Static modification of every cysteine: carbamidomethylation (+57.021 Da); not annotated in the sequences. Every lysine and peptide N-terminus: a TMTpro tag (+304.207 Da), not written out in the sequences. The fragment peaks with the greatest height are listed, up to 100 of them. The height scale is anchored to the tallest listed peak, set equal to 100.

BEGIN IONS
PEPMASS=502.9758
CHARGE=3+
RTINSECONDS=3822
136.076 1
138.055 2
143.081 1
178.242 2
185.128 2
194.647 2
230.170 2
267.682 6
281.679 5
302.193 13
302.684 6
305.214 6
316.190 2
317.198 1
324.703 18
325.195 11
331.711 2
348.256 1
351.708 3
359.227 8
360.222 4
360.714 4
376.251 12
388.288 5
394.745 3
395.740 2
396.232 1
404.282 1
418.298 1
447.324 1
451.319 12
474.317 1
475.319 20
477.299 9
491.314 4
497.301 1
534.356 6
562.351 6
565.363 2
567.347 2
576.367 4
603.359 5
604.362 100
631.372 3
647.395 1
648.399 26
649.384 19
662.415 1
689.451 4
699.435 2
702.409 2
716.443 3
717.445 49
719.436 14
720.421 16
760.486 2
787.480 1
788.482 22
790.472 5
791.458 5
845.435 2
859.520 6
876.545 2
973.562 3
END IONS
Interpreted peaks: 451.319 -> y1 +K, 534.356 -> y2 +T[Dehydrated], 267.682 -> y2++, 648.399 -> y3 +N, 324.703 -> y3++, 719.436 -> y4 +A, 360.222 -> y4++, 790.472 -> y5 +A, 395.740 -> y5++, 376.251 -> b1 +A, 475.319 -> b2 +V, 604.362 -> b3 +E, 717.445 -> b4 +L, 788.482 -> b5 +A, 859.520 -> b6 +A, 973.562 -> b7 +N, 631.372 -> y3-NH3, 316.190 -> y3-NH3++, 702.409 -> y4-NH3, 351.708 -> y4-NH3++, 699.435 -> b4-H2O, 348.256 -> a1, 447.324 -> a2, 576.367 -> a3, 689.451 -> a4, 760.486 -> a5, 497.301 -> precursor-NH3+++, 143.081 -> int(AA), 185.128 -> int(LA), 305.214 -> tag ion
Possible peptides: {"AVELAANT[Dehydrated]K": "90%"}
Modifications: dehydration on T8
Calculated mass: 1505.9063 Da
Share of listed intensity explained: 69%
Backbone bonds with an ion: 8 of 8
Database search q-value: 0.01
Protein match: Transketolase (TKT, P29401)
Residues: 457-465
Order not shown by the fragments: none

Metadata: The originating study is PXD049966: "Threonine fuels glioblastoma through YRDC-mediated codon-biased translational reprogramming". The sample originates from Homo sapiens. Sample details: strain: GSC456; material: glioblastoma stem cells; health: glioblastoma; fraction: 04. The digest was prepared with trypsin. Mass spectrometer Orbitrap Fusion Lumos, fragmentation HCD.